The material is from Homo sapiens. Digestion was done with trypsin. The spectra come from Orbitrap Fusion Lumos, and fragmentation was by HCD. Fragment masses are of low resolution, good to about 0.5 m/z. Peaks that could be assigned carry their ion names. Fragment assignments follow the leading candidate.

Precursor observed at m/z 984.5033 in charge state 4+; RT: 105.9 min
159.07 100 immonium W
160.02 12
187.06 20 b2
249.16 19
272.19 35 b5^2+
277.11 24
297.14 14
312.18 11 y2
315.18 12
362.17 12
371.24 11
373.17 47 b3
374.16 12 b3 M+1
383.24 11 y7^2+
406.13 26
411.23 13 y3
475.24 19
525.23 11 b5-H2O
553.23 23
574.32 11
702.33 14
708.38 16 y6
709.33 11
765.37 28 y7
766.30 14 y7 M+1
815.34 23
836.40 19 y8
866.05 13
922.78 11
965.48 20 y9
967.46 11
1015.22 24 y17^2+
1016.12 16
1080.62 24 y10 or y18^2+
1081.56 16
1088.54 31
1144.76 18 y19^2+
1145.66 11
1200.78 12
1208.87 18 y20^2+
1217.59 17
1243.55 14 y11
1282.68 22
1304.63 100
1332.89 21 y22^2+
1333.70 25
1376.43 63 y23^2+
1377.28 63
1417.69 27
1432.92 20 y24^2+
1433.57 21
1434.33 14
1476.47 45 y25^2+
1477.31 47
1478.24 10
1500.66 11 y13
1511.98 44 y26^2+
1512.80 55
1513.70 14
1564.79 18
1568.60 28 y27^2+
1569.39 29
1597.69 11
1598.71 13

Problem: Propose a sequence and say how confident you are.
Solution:
1. SVWIGGSILASLSTFQQMWITKQEYDEAGPSIVHR [99%]

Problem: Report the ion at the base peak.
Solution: The signal at m/z 159.07 corresponds to immonium W, namely the immonium ion of tryptophan.

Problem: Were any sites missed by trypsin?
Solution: 1 left uncut: after K22.

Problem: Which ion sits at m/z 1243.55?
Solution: The ion observed at m/z 1243.55 is y11. It represents the last 11 residues (YDEAGPSIVHR), charge 1+.